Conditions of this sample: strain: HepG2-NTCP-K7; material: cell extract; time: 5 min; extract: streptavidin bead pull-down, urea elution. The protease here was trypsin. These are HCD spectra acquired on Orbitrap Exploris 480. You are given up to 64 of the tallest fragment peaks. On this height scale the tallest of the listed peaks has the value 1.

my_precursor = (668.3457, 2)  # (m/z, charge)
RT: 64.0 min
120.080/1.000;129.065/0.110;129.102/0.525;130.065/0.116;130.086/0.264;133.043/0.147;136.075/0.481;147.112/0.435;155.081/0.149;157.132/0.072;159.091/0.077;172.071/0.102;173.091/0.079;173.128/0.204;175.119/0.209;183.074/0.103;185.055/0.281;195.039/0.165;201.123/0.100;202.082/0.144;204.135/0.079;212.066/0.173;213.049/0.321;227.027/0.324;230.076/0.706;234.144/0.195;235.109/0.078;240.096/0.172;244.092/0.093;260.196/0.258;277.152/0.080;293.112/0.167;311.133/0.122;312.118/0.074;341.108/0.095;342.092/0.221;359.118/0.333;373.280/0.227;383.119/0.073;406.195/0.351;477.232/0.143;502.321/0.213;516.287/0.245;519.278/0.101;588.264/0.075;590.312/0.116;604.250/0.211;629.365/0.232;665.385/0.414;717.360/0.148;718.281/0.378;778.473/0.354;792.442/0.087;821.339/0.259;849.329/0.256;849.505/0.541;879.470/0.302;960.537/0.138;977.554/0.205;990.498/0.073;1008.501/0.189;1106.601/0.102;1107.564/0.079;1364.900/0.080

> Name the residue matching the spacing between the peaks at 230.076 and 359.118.
It works out to 129.042, which fits glutamate (E) (residue mass 129.043).

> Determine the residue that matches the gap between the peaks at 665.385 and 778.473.
Subtraction gives 113.088, which matches the residue mass of leucine or isoleucine (L/I) (113.084).

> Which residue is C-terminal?
K, lysine.

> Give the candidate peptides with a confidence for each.
DNEQALYELLK
Confidence: almost certain, 99%

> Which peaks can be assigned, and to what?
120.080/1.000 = none;129.065/0.110 = none;129.102/0.525 = y1-H2O+;130.065/0.116 = none;130.086/0.264 = y1-NH3+;133.043/0.147 = none;136.075/0.481 = imm Y;147.112/0.435 = y1+;155.081/0.149 = none;157.132/0.072 = none;159.091/0.077 = none;172.071/0.102 = none;173.091/0.079 = none;173.128/0.204 = none;175.119/0.209 = none;183.074/0.103 = none;185.055/0.281 = none;195.039/0.165 = none;201.123/0.100 = none;202.082/0.144 = a2+;204.135/0.079 = none;212.066/0.173 = b2-H2O+;213.049/0.321 = b2-NH3+;227.027/0.324 = none;230.076/0.706 = b2+;234.144/0.195 = none;235.109/0.078 = none;240.096/0.172 = none;244.092/0.093 = internal-NE;260.196/0.258 = y2+;277.152/0.080 = internal-LY;293.112/0.167 = internal-YE;311.133/0.122 = none;312.118/0.074 = none;341.108/0.095 = b3-H2O+;342.092/0.221 = b3-NH3+;359.118/0.333 = b3+;373.280/0.227 = y3+;383.119/0.073 = none;406.195/0.351 = internal-LYE;477.232/0.143 = internal-ALYE;502.321/0.213 = y4+;516.287/0.245 = none;519.278/0.101 = internal-LYEL;588.264/0.075 = none;590.312/0.116 = none;604.250/0.211 = none;629.365/0.232 = none;665.385/0.414 = y5+;717.360/0.148 = none;718.281/0.378 = none;778.473/0.354 = y6+;792.442/0.087 = none;821.339/0.259 = none;849.329/0.256 = none;849.505/0.541 = y7+;879.470/0.302 = none;960.537/0.138 = y8-NH3+;977.554/0.205 = y8+;990.498/0.073 = none;1008.501/0.189 = none;1106.601/0.102 = y9+;1107.564/0.079 = none;1364.900/0.080 = none

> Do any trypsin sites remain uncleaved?
No.